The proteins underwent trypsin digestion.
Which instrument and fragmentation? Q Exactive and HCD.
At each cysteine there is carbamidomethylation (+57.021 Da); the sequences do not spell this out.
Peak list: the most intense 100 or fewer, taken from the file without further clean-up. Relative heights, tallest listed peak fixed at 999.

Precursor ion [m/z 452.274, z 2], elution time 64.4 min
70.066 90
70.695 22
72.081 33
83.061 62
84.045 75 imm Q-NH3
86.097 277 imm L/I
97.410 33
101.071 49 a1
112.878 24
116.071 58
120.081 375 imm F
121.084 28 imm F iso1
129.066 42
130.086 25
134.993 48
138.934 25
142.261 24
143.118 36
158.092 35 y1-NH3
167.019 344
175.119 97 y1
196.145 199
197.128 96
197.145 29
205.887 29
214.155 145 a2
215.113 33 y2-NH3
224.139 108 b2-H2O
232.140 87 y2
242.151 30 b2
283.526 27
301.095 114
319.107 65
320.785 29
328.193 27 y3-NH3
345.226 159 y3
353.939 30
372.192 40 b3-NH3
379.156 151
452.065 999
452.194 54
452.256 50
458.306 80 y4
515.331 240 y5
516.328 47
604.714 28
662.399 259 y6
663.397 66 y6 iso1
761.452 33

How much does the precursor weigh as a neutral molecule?
Applying (m/z − 1.00728) × 2 yields 902.533 Da.

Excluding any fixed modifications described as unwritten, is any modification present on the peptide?
Modifications to report: none.

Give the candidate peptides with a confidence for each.
1. QLFGILGR [firm, 99%]

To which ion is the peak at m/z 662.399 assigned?
The ion y6 accounts for m/z 662.399: the last 6 residues (FGILGR), charge 1+.

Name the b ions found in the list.
b2.